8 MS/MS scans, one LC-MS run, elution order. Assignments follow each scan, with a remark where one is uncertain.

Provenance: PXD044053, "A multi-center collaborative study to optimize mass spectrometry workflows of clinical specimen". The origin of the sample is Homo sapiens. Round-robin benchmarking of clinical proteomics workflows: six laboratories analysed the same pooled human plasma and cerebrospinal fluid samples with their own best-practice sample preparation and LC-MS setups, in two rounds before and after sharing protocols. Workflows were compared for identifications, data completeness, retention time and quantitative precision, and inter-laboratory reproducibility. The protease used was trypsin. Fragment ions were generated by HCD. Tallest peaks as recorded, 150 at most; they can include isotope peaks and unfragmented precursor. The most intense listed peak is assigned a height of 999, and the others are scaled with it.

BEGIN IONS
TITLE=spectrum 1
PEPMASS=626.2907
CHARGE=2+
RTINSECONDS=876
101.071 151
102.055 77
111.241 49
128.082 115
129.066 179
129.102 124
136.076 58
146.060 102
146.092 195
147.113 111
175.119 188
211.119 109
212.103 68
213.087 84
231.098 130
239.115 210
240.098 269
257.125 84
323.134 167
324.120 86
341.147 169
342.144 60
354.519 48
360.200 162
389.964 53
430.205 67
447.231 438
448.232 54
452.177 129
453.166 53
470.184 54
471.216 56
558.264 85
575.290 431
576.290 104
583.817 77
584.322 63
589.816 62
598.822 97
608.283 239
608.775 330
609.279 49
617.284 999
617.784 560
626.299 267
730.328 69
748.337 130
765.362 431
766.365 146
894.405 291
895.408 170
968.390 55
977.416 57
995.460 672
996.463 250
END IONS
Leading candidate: QQTEW(+3.99)QSGQR, probability 90%
Ion assignments: a1 = 101.071; immonium E = 102.055; y1 = 175.119; int TE-H2O = 213.087; int TE = 231.098; b2-H2O = 239.115; b2-NH3 = 240.098; b2 = 257.125; b3-NH3 = 341.147; y3 = 360.200; y4-NH3 = 430.205; y4 = 447.231; y4 iso1 = 448.232; b4-NH3 = 470.184; y5-NH3 = 558.264; y5 = 575.290; y5 iso1 = 576.290; parent-H2O^2 = 617.284; parent-H2O^2 iso1 = 617.784; y6-NH3 = 748.337; y6 = 765.362; y6 iso1 = 766.365; y7 = 894.405; y7 iso1 = 895.408; y8 = 995.460; y8 iso1 = 996.463

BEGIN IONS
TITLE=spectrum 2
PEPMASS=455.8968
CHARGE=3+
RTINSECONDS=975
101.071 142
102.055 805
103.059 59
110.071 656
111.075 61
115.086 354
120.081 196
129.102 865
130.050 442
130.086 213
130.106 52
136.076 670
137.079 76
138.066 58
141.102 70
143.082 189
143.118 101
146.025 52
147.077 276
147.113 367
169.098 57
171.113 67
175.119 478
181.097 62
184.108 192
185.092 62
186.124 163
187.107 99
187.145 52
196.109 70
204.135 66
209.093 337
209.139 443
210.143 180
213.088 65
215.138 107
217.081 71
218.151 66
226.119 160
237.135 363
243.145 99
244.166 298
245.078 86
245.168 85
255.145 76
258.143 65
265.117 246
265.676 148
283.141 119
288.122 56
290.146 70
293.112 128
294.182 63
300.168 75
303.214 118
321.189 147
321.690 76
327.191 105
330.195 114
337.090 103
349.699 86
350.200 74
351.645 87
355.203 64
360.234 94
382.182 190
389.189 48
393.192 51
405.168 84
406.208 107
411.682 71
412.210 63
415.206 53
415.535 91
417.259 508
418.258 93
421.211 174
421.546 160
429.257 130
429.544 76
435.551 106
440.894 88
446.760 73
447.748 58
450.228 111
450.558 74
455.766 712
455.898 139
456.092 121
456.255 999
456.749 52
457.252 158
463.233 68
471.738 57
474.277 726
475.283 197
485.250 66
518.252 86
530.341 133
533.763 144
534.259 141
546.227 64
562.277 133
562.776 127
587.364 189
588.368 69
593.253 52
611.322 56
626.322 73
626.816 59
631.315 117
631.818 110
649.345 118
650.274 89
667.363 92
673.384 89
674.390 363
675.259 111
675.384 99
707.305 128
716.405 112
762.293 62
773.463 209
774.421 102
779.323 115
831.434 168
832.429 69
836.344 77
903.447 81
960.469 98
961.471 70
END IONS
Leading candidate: NKYEDEINK(+57.02)R, probability 65%
Ion assignments: immonium E = 102.055; immonium E iso1 = 103.059; immonium Y = 136.076; immonium Y iso1 = 137.079; y1 = 175.119; b2-NH3 = 226.119; b2 = 243.145; y4^2 = 294.182; y5-H2O^2 = 349.699; y5-H2O^2 iso1 = 350.200; y2 = 360.234; b3-NH3 = 389.189; b3 = 406.208; int KYE = 421.211; parent-NH3^3 = 450.228; parent^3 = 455.898; y7-H2O^2 = 471.738; y3 = 474.277; y3 iso1 = 475.283; y8^2 = 562.277; y8^2 iso1 = 562.776; y4 = 587.364; y4 iso1 = 588.368; y9^2 = 626.322; b5 = 650.274; y5 = 716.405; b6-NH3 = 762.293; b6 = 779.323; y6 = 831.434; y6 iso1 = 832.429; y7 = 960.469; y7 iso1 = 961.471

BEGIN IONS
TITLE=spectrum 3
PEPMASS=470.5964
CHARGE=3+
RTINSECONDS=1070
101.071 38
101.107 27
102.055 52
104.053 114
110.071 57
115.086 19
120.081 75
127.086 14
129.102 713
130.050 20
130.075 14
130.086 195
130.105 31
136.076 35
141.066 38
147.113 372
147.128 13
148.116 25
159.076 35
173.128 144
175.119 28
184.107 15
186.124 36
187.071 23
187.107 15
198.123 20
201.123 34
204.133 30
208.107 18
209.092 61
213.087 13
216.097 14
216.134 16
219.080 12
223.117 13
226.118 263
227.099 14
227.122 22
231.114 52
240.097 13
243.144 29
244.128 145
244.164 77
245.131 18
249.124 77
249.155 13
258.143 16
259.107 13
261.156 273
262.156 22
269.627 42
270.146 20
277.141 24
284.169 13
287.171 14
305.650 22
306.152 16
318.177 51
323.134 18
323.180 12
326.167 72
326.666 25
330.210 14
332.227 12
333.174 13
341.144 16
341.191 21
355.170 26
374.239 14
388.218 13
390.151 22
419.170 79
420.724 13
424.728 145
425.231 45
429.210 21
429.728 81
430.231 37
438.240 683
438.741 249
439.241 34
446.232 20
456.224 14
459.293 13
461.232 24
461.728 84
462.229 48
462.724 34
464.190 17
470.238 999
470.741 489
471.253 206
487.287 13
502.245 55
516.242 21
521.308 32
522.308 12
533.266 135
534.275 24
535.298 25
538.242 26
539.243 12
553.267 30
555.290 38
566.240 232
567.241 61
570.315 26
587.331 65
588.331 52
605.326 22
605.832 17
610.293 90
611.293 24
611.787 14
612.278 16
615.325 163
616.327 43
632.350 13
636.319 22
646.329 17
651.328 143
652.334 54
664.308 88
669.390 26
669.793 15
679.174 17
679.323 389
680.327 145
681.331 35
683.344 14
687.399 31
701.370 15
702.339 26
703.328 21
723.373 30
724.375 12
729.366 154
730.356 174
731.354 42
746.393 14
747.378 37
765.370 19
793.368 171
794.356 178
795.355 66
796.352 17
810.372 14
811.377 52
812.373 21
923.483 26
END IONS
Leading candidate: TVTK(+57.02)TVIGPDGHK, probability 65%; or (+57.02)-TVTKTVIGPDGHK, probability 5%
The site of the modification is ambiguous.
Ion assignments (top candidate): immonium K = 101.107; immonium H = 110.071; y1-H2O = 129.102; y1-NH3 = 130.086; y1 = 147.113; y1 iso1 = 148.116; a2 = 173.128; b2 = 201.123; y5^2 = 277.141; y2 = 284.169; y6^2 = 305.650; y6^2 iso1 = 306.152; y3-H2O = 323.180; y3 = 341.191; y4 = 456.224; a4 = 459.293; b4 = 487.287; b10^2 = 535.298; y5 = 553.267; b11-NH3^2 = 555.290; b5-H2O = 570.315; y11^2 = 605.326; y11^2 iso1 = 605.832; y6 = 610.293; y6 iso1 = 611.293; b6-H2O = 669.390; b6 = 687.399; y7 = 723.373; y7 iso1 = 724.375; y9 = 923.483

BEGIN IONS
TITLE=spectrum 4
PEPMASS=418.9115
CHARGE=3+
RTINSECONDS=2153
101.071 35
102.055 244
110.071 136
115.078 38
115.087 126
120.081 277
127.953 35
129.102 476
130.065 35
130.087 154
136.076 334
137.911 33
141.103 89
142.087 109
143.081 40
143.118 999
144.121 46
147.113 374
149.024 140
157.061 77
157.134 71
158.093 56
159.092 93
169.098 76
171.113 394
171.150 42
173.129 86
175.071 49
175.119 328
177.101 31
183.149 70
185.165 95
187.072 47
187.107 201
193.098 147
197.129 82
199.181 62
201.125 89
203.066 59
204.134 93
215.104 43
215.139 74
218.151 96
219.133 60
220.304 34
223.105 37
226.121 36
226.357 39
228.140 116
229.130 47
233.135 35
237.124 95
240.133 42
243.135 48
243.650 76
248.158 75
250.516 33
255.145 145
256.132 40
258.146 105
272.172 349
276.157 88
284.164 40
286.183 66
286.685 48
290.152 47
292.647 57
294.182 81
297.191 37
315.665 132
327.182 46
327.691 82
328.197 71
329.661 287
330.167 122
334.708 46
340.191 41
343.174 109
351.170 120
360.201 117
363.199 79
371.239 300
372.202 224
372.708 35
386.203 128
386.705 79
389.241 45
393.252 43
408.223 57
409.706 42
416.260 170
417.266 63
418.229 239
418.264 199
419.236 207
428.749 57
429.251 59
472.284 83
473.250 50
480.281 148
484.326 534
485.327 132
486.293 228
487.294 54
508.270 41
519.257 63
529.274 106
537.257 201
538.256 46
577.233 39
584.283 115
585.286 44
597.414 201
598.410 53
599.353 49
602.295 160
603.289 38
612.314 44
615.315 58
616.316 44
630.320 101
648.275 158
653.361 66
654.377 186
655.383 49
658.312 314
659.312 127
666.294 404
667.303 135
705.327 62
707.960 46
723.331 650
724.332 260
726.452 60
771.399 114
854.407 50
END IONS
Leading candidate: RGEK(+58.01)ELLVPR, probability 75%
Ion assignments: immonium E = 102.055; y1-NH3 = 158.093; y1 = 175.119; y2-NH3 = 255.145; b4-H2O^2 = 256.132; y2 = 272.172; b5^2 = 329.661; b3 = 343.174; y3 = 371.239; b6^2 = 386.203; b6^2 iso1 = 386.705; y4 = 484.326; y4 iso1 = 485.327; b4 = 529.274; y5 = 597.414; a5 = 630.320; b5 = 658.312; b5 iso1 = 659.312; y6 = 726.452; b6 = 771.399

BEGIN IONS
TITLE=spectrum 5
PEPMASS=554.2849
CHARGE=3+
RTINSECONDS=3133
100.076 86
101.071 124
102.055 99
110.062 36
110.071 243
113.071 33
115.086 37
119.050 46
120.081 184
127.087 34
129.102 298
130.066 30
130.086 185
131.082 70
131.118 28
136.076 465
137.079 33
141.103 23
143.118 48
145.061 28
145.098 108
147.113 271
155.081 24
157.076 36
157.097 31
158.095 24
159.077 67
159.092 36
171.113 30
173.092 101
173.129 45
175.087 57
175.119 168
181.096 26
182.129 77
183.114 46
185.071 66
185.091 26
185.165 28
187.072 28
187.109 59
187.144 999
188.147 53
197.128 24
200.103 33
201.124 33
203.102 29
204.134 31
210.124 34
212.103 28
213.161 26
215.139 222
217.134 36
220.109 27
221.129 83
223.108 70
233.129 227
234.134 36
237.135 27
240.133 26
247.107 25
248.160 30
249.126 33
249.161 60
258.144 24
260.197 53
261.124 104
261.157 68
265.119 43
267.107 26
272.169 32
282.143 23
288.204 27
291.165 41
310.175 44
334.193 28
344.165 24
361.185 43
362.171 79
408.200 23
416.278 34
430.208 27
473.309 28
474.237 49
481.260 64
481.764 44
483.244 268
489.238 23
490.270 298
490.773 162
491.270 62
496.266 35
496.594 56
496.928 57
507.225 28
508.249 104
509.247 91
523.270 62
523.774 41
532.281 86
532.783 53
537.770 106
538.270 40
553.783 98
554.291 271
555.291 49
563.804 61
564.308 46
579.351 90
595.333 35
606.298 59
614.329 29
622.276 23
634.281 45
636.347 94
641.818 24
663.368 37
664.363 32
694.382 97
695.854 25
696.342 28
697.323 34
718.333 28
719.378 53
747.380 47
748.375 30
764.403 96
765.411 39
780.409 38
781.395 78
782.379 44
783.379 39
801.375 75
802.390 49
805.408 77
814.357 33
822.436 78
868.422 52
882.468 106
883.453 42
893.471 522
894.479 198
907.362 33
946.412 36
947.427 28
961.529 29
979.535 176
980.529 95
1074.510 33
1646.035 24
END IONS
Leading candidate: ATPYTFPGGTGHVINK at M+1, probability 90%
Ion assignments: immonium H = 110.071; immonium F = 120.081; y1-H2O = 129.102; y1-NH3 = 130.086; y2^2 = 131.082; immonium Y = 136.076; immonium Y iso1 = 137.079; a2 = 145.098; y1 = 147.113; b2-H2O = 155.081; b2 = 173.092; int PGG = 212.103; y2 = 261.157; int TPY = 362.171; y4 = 473.309; y10-H2O^2 = 481.260; y10-H2O^2 iso1 = 481.764; y10^2 = 490.270; y10^2 iso1 = 490.773; y10^2 iso2 = 491.270; y14^3 = 496.594; y14^3 iso1 = 496.928; y11^2 = 563.804; y11^2 iso1 = 564.308; y12^2 = 614.329; y13^2 = 695.854; y10-H2O = 961.529; y10 = 979.535

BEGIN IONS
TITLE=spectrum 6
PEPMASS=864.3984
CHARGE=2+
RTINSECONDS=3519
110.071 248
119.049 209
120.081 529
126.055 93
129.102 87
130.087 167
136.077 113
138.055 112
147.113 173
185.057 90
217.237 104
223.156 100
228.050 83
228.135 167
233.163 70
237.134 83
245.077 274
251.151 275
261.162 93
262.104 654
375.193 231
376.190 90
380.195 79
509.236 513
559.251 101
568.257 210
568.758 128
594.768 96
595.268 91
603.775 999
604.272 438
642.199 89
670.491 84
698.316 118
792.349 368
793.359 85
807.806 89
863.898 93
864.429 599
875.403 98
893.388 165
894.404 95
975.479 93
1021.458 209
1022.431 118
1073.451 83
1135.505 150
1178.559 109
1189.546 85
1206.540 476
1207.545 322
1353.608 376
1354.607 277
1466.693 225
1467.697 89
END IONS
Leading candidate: HLEEPGETQNAFLNE, probability 99%
Ion assignments: immonium H = 110.071; immonium F = 120.081; a2 = 223.156; int LN = 228.135; int FL-CO = 233.163; y2-NH3 = 245.077; b2 = 251.151; int FL = 261.162; y2 = 262.104; y3 = 375.193; b3 = 380.195; b4 = 509.236; b10-H2O^2 = 559.251; b10^2 = 568.257; b10^2 iso1 = 568.758; b11-H2O^2 = 594.768; b11-H2O^2 iso1 = 595.268; b11^2 = 603.775; b11^2 iso1 = 604.272; b7 = 792.349; b7 iso1 = 793.359; b9 = 1021.458; b10 = 1135.505; b11 = 1206.540; b11 iso1 = 1207.545; b12 = 1353.608; b12 iso1 = 1354.607; b13 = 1466.693; b13 iso1 = 1467.697

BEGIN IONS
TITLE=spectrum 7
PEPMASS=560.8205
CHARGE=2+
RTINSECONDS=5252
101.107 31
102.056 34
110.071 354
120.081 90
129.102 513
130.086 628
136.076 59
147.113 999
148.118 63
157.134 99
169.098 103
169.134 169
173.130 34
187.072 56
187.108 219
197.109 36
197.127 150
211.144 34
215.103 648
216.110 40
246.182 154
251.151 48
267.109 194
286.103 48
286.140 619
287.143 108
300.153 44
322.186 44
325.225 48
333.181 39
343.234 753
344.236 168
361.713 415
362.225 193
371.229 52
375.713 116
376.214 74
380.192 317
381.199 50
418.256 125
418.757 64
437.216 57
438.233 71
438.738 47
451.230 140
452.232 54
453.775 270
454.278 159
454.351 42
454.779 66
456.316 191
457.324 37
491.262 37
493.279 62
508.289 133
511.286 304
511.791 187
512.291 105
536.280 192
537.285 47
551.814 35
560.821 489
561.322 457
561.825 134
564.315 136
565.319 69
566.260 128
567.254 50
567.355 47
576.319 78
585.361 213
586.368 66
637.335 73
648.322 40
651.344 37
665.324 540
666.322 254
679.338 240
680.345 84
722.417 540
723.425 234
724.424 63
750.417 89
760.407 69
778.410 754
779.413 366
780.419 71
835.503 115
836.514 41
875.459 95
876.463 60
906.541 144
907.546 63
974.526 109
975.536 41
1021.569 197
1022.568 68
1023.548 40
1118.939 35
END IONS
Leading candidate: VDALHEIPVK, probability 99%
Ion assignments: immonium K = 101.107; immonium E = 102.056; immonium H = 110.071; y1-H2O = 129.102; y1-NH3 = 130.086; y1 = 147.113; y1 iso1 = 148.118; int PV-CO = 169.134; int DA = 187.072; a2 = 187.108; int PV = 197.127; int IP = 211.144; b2 = 215.103; y2 = 246.182; int LH = 251.151; int HE = 267.109; b3 = 286.140; b3 iso1 = 287.143; int DAL = 300.153; int ALH = 322.186; y3-H2O = 325.225; y3 = 343.234; y3 iso1 = 344.236; y6^2 = 361.713; int LHE = 380.192; int LHE iso1 = 381.199; y7^2 = 418.256; y7^2 iso1 = 418.757; int DALH = 437.216; b8^2 = 438.233; b8^2 iso1 = 438.738; int ALHE = 451.230; int ALHE iso1 = 452.232; y8^2 = 453.775; y8^2 iso1 = 454.278; y8^2 iso2 = 454.779; y4 = 456.316; y4 iso1 = 457.324; int LHEI = 493.279; a5 = 508.289; y9^2 = 511.286; y9^2 iso1 = 511.791; y9^2 iso2 = 512.291; b5 = 536.280; b5 iso1 = 537.285; parent-H2O^2 = 551.814; parent^2 = 560.821; parent^2 iso1 = 561.322; parent^2 iso2 = 561.825; y5-H2O = 567.355; y5 = 585.361; y5 iso1 = 586.368; b6 = 665.324; b6 iso1 = 666.322; y6 = 722.417; y6 iso1 = 723.425; y6 iso2 = 724.424; a7 = 750.417; b7-H2O = 760.407; b7 = 778.410; b7 iso1 = 779.413; b7 iso2 = 780.419; y7 = 835.503; b8 = 875.459; b8 iso1 = 876.463; y8 = 906.541; y8 iso1 = 907.546; b9 = 974.526; b9 iso1 = 975.536; y9 = 1021.569; y9 iso1 = 1022.568

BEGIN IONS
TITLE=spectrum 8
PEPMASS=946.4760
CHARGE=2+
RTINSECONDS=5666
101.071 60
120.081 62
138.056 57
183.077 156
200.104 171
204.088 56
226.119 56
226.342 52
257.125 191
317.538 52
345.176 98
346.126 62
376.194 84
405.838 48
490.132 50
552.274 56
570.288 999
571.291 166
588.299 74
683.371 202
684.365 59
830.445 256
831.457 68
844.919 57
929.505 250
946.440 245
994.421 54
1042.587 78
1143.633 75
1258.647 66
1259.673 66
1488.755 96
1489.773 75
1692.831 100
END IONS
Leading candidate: AQGFTEDTIVFLPQTD(-18.01)K, probability 55%; or AQGFTEDTIVFLPQT(-18.01)DK, probability 35%
The site of the modification is ambiguous.
Ion assignments (top candidate): immonium Q = 101.071; immonium F = 120.081; b2-NH3 = 183.077; b2 = 200.104; y2-H2O = 226.119; b3 = 257.125; y3 = 345.176; int TED = 346.126; y5-H2O = 552.274; y5 = 570.288; y5 iso1 = 571.291; y6 = 683.371; y7 = 830.445; y8 = 929.505; y9 = 1042.587; y10 = 1143.633; y11 = 1258.647; y13 = 1488.755; y15 = 1692.831